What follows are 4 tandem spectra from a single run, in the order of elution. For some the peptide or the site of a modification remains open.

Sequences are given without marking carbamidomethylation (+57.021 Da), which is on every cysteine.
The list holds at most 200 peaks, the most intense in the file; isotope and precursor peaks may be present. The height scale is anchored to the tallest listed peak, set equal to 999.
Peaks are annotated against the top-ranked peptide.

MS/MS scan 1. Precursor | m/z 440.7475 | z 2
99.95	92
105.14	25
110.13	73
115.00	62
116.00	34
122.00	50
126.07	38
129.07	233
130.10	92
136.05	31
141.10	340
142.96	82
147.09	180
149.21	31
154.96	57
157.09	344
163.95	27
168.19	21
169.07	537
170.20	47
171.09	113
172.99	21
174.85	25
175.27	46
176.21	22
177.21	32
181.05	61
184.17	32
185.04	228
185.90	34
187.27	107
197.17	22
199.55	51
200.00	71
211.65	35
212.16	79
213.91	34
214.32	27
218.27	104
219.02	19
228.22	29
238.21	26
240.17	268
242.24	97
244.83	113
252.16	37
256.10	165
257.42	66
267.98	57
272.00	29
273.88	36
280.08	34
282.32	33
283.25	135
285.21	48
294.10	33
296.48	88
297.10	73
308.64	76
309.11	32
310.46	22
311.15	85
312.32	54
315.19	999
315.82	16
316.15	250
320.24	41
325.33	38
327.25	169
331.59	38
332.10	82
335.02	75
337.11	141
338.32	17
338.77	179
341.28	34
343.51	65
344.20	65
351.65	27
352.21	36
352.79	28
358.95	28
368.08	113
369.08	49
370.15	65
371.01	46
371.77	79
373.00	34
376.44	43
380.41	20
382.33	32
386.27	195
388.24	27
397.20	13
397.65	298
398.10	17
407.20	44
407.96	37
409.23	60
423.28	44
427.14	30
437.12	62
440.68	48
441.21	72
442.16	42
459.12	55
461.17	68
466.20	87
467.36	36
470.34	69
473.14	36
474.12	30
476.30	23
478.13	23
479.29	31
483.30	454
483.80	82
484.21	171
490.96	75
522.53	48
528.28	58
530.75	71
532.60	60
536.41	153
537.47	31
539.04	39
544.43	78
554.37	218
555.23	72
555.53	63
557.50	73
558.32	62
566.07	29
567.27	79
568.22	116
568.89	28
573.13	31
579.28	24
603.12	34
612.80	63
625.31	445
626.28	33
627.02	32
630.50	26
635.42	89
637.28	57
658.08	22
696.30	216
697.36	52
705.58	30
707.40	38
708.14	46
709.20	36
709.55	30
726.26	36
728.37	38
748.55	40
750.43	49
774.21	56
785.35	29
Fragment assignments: 315.19 y3, 483.30 y5, 625.31 y7, 157.09 a2, 129.07 y1-H2O, 185.04 b2, 554.37 y6, 696.30 y8, 386.27 y4, 147.09 y1, 327.25 b4, 256.10 b3, 218.27 y2, 242.24 y5 2+, 555.23 y6 isotope, 697.36 y8 isotope, 626.28 y7 isotope, 309.11 b4-H2O, 398.10 b5
Top hit: SPAAAPAPAK (prob. 99%)
Intensity explained: 33%; Order not shown by the fragments: S1-P2

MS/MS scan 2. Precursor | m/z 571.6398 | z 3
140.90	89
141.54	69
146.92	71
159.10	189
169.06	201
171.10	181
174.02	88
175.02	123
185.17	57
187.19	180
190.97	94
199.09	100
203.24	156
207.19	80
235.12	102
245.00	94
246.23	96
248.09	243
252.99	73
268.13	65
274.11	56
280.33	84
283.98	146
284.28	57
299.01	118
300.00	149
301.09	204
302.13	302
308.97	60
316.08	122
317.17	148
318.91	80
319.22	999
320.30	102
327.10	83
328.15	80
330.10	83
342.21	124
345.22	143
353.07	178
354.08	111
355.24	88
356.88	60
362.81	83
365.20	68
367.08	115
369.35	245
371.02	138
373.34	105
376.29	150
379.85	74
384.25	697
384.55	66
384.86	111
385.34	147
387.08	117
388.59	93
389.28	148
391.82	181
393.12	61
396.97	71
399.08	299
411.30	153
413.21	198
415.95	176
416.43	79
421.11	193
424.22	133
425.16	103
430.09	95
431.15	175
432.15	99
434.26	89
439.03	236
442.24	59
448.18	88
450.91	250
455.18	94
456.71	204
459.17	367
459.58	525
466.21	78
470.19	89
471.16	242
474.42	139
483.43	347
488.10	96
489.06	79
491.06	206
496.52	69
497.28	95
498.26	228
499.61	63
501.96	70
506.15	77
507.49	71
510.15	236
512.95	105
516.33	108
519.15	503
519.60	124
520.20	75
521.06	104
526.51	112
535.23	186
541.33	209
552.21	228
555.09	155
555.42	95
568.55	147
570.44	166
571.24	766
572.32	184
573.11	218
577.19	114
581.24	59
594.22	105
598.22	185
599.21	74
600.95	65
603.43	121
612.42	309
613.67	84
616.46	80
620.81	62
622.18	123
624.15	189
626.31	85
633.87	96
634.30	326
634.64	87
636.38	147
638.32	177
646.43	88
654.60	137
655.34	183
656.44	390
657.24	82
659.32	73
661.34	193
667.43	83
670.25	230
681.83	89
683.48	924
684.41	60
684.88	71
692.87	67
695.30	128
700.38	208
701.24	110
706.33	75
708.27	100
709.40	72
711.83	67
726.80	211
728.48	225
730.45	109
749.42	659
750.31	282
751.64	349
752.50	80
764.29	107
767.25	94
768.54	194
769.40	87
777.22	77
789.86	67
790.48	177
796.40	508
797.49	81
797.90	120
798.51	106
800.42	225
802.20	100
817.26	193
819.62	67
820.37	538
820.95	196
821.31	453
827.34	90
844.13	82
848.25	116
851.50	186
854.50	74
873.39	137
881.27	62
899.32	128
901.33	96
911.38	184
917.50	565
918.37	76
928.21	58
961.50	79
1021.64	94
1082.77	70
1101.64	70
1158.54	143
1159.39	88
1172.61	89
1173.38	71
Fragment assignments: 319.22 y3, 683.48 b7, 749.42 y7, 917.50 y9, 820.37 y8, 459.58 y9 2+, 796.40 b8, 519.15 y5, 634.30 y6, 612.42 b6, 750.31 y7 isotope, 248.09 y2, 800.42 y16 2+, 541.33 b5, 413.21 b4, 171.10 b2, 1172.61 y12, 448.18 y4, 797.49 b8 isotope, 918.37 y9 isotope, 1101.64 y11, 684.41 b7 isotope
Top hit: LGELKAALPADDAEATK (prob. 99%)
Intensity explained: 24%; Order not shown by the fragments: E3-L4, T16-K17

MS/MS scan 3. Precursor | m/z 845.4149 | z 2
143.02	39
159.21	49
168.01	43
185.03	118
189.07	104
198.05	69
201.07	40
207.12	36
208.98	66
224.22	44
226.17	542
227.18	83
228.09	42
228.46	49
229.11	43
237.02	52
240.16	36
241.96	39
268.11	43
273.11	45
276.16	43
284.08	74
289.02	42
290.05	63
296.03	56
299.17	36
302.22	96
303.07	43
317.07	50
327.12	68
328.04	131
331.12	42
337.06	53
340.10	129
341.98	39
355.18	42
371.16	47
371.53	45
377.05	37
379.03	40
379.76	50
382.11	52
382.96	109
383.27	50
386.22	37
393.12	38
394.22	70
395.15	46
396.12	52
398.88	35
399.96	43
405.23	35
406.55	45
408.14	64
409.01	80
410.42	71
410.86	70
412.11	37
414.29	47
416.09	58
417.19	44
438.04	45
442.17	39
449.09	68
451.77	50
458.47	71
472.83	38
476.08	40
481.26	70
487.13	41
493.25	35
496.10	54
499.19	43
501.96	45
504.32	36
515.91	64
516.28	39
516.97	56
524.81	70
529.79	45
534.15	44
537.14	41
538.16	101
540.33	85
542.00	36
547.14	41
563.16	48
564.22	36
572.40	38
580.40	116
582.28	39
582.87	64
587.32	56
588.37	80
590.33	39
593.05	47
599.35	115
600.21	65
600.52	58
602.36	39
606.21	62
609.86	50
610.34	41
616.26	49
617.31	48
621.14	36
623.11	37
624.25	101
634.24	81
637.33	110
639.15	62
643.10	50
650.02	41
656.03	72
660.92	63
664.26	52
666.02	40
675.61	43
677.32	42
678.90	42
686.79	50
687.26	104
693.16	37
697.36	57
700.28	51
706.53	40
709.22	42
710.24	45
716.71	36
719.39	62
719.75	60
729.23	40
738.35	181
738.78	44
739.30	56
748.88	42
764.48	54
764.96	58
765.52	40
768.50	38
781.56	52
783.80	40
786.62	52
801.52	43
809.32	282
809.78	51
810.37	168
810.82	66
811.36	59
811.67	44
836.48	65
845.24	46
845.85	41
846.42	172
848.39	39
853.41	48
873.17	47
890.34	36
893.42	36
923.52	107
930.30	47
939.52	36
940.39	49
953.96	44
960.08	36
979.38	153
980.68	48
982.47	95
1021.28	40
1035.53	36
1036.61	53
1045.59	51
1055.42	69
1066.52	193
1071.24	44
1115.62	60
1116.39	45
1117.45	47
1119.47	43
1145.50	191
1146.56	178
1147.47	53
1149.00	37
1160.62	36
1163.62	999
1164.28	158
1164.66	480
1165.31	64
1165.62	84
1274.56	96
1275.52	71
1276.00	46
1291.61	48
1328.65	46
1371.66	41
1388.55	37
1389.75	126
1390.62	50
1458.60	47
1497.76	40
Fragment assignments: 1163.62 y13, 809.32 y9, 1066.52 y12 or b12, 1145.50 y13-H2O, 738.35 y8, 979.38 y11, 637.33 y14-H2O 2+, 189.07 b2, 624.25 y6 or b6, 1274.56 y14-NH3, 302.22 b3, 284.08 b3-H2O, 1275.52 y14-NH3 isotope, 1291.61 y14, 371.16 a4, 276.16 y2, 1371.66 y15-NH3
Top hit: MGLPQPSGIAGGSSSSTR (prob. 99%)
Intensity explained: 20%; Order not shown by the fragments: M1-G2, P6-S7, G8-I9, G11-S16, T17-R18

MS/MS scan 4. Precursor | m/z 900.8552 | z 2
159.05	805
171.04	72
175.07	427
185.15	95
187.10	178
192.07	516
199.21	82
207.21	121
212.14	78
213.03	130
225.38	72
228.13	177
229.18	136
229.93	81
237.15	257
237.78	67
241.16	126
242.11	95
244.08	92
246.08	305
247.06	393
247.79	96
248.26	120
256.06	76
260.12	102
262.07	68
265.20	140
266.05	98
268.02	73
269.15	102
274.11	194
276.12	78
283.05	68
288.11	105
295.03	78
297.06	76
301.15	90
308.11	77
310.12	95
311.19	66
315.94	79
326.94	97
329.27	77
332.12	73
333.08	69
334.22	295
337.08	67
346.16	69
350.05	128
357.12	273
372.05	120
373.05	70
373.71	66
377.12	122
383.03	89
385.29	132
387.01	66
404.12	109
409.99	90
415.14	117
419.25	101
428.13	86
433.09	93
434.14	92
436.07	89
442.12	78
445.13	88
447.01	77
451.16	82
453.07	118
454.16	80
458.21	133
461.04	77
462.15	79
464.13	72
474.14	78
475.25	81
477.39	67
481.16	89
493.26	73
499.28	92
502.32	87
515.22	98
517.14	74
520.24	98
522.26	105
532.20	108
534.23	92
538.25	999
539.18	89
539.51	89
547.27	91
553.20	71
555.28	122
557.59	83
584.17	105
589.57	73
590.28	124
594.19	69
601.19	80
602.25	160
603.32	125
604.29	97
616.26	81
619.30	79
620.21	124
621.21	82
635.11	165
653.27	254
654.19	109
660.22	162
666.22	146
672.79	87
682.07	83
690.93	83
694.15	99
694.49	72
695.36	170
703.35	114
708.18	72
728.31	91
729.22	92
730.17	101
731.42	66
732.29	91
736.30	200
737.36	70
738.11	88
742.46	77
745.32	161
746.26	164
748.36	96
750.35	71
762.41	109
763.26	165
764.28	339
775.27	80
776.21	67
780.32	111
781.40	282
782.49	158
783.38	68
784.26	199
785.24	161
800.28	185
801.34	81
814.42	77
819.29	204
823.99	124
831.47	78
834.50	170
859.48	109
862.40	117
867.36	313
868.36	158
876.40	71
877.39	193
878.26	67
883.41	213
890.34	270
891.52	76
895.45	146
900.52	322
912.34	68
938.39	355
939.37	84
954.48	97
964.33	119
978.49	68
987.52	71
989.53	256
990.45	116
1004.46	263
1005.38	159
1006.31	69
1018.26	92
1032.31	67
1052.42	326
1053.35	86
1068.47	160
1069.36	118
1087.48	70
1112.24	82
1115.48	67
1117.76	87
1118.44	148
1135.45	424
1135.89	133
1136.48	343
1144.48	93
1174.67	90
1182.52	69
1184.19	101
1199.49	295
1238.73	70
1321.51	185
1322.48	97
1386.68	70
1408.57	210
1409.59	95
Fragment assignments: 538.25 y4 or b4, 159.05 imm. W, 175.07 y1, 247.06 b2-H2O, 334.22 b3-H2O, 237.15 a2, 653.27 y5, 784.26 y6, 265.20 b2, 654.19 y5 isotope, 520.24 b4-H2O or y4-H2O, 451.16 y3
Top hit: YTSWM(+15.99)NAM(+15.99)MDSFER (prob. 65%); alternatively YTSWM(+15.99)NAMM(+15.99)DSFER (prob. 15%); alternatively YTSWMNAM(+15.99)M(+15.99)DSFER (prob. 10%)
Localization is not certain.

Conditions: Sample from Chlamydomonas reinhardtii. Sample conditions: material: cells; genotype: expressing Venus-3xFLAG-tagged chloroplast protein; treatment: anti-FLAG affinity purification; medium: TP medium, air bubbling, 150 umol photons m-2 s-1 light; extract: FLAG pull-down eluate, in-gel tryptic digest. enzyme=trypsin. MS instrument: Orbitrap Fusion Lumos. Fragments were measured at unit resolution, so match them within 0.5 m/z.